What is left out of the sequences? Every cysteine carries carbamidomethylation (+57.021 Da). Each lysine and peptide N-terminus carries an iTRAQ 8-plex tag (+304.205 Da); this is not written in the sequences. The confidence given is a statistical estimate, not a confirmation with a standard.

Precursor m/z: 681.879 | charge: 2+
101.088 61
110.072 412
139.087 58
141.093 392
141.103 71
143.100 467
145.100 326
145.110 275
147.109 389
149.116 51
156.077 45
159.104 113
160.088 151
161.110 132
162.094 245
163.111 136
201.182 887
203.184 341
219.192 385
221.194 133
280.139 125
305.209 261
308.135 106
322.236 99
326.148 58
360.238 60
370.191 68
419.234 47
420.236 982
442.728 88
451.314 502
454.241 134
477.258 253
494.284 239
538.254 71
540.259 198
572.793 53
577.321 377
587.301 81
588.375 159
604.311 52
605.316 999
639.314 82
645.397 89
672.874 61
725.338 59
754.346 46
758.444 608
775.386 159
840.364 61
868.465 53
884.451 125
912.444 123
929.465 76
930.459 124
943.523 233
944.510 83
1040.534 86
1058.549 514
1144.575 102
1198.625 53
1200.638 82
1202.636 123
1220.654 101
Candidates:
1. DGQP[Oxidation]GHK [90%]
Modified residues: oxidation on P4; Molecular formula: C44[13C]14H95N17[15N]2O18; Explained intensity: 42%; Backbone bonds with an ion: 6 of 6; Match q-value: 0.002; Order taken from the database: none
Marked peaks: y1 451.314 | y2 588.375 | y3 645.397 | y4 758.444 | y6 943.523 | b1 420.236 | b2 477.258 | b3 605.316 | b5 775.386 | b6 912.444 | b3-H2O 587.301 | a3 577.321 | a6 884.451 | parent-H2O++ 672.874 | internal P[Oxidation]GH 308.135 | imm H 110.072 | cleaved tag 305.209

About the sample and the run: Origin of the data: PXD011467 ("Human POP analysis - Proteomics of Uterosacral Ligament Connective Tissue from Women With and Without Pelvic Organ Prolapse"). The biological source of the sample is Homo sapiens. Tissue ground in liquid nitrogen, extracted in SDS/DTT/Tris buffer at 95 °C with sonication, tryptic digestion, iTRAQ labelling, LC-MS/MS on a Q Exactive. Sample details: material: uterosacral ligament connective tissue. The digest was prepared with trypsin. Mass spectrometer used: Q Exactive.